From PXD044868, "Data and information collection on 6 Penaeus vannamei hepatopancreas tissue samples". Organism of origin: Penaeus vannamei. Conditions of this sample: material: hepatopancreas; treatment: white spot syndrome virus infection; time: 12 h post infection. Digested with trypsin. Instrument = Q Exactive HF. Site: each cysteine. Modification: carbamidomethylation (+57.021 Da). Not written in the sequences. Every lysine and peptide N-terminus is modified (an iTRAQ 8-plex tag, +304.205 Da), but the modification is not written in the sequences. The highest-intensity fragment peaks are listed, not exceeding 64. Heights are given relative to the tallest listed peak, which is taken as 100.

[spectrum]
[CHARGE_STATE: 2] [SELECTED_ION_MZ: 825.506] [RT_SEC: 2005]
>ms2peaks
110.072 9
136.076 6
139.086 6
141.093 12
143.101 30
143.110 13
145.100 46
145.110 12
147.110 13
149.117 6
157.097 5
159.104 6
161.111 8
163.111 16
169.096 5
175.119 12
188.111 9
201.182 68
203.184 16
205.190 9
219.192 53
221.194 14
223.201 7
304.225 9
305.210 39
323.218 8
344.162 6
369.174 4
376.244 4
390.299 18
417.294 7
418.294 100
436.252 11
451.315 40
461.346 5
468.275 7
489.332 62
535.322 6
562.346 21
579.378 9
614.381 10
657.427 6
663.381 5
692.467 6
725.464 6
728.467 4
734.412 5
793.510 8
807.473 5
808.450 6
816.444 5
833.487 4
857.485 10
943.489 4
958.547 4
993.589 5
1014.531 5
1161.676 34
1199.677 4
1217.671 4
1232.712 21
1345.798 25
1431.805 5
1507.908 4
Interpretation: IAPAAETLQK
P(correct): 99%
Modified residues: only the fixed ones
Elemental formula: C60[13C]14H128N18[15N]2O21
Backbone bonds with an ion: 8 of 9
Precursor neutral mass: 1648.997 Da
Residues the ladder does not order: P3-A4
Peaks accounted for: whole tag = 305.21, int. PAAE = 369.17, a1 = 390.30, b1 = 418.29, y1 = 451.32, a2 = 461.35, b2 = 489.33, y2-NH3 = 562.35, y2 = 579.38, b4 = 657.43, y3 = 692.47, b5 = 728.47, y4 = 793.51, b7 = 958.55, y6 = 993.59, y8 = 1161.68, b9 = 1199.68, y9 = 1232.71